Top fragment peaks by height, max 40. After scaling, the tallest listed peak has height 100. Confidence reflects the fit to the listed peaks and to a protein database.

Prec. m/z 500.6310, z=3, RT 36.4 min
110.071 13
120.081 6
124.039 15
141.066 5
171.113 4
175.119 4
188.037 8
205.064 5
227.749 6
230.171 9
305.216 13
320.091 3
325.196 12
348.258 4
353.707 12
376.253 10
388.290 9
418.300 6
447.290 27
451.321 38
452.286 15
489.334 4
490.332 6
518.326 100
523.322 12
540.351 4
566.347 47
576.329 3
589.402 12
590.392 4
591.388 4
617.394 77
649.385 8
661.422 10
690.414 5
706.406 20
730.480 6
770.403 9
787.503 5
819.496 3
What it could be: {"[+304.2071]-AAAVLGM[+15.9949]DK[+304.2071]": "confident, 99%"}
Molecular formula: C53[13C]14H116N12[15N]4O19S
Cleavages seen: 8 of 8
Protein match: Huntingtin (HTT, P42858)
Protein positions: 2749-2757
Taxon: Homo sapiens
Measured neutral mass: 1498.871 Da
Order not fixed by the main ion series: none
Assignments:
- internal-AV, 171.113
- internal-GM[+15.9949], 205.064
- tag ion, 305.216
- internal-GM[+15.9949]D, 320.091
- a1, 348.258
- b1, 376.253
- b2, 447.290
- y1, 451.321
- a3, 490.332
- b3, 518.326
- y2, 566.347
- a4, 589.402
- b4, 617.394
- y3-CH4SO, 649.385
- y4-CH4SO, 706.406
- b5, 730.480
- y4, 770.403
- b6, 787.503
- y5-CH4SO, 819.496

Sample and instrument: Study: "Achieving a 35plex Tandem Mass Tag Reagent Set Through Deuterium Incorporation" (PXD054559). Sample from Homo sapiens. The sample: material: cells. Cleavage enzyme: trypsin. The experiment used HCD for fragmentation.